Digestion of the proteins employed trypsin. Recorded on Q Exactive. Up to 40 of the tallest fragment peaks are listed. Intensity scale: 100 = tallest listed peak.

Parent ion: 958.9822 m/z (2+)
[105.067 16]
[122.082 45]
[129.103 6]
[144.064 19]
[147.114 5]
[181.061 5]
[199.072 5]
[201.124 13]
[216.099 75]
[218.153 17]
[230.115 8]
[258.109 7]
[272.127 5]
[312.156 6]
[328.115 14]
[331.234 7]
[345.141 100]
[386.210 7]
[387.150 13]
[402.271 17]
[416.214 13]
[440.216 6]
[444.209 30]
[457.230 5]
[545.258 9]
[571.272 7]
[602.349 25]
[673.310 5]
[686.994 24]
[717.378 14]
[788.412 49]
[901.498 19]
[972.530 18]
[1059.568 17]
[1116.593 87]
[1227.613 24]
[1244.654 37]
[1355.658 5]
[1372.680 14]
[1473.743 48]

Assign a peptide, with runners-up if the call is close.
SQEVTQQGSAIADAEAIAK [very high]

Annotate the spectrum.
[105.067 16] ?
[122.082 45] ?
[129.103 6] y1-18
[144.064 19] ?
[147.114 5] y1
[181.061 5] ?
[199.072 5] b2-17
[201.124 13] y2-17
[216.099 75] b2
[218.153 17] y2
[230.115 8] internal TQ
[258.109 7] internal QE
[272.127 5] internal AEA
[312.156 6] ?
[328.115 14] b3-17
[331.234 7] y3
[345.141 100] b3
[386.210 7] ?
[387.150 13] internal ADAE
[402.271 17] y4
[416.214 13] a4
[440.216 6] ?
[444.209 30] b4
[457.230 5] ?
[545.258 9] b5
[571.272 7] ?
[602.349 25] y6
[673.310 5] b6
[686.994 24] ?
[717.378 14] y7
[788.412 49] y8
[901.498 19] y9
[972.530 18] y10
[1059.568 17] y11
[1116.593 87] y12
[1227.613 24] y13-17
[1244.654 37] y13
[1355.658 5] y14-17
[1372.680 14] ?
[1473.743 48] y15